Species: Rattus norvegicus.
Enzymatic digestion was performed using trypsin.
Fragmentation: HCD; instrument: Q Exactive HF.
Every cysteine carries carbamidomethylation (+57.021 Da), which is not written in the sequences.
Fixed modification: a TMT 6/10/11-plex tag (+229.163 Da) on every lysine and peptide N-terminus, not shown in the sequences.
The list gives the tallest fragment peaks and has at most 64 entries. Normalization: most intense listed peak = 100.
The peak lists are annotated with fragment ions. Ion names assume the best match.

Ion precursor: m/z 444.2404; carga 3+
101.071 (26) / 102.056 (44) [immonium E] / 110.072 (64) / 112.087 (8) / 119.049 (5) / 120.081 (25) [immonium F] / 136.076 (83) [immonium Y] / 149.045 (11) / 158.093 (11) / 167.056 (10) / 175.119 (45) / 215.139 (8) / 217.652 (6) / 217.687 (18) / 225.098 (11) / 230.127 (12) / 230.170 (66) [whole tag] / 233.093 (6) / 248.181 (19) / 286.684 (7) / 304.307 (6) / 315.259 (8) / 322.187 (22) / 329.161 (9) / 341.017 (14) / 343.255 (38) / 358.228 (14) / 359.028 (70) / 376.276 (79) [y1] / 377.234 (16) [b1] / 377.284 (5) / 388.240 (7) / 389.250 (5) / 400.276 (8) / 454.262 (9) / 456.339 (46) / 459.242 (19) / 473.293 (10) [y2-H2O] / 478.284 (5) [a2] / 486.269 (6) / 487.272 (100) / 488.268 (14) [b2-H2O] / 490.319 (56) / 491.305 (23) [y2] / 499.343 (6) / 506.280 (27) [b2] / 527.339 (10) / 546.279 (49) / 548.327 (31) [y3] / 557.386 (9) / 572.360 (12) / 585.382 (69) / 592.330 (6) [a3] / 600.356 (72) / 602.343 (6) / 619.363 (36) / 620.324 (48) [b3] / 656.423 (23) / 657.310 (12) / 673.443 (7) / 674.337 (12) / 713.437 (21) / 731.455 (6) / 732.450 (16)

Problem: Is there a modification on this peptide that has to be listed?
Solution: No modification to report.

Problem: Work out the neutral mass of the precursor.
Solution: 1329.699 Da, calculated as (m/z − 1.00728) × 3.

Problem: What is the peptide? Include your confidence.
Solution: FENYGDK
Confidence: 98%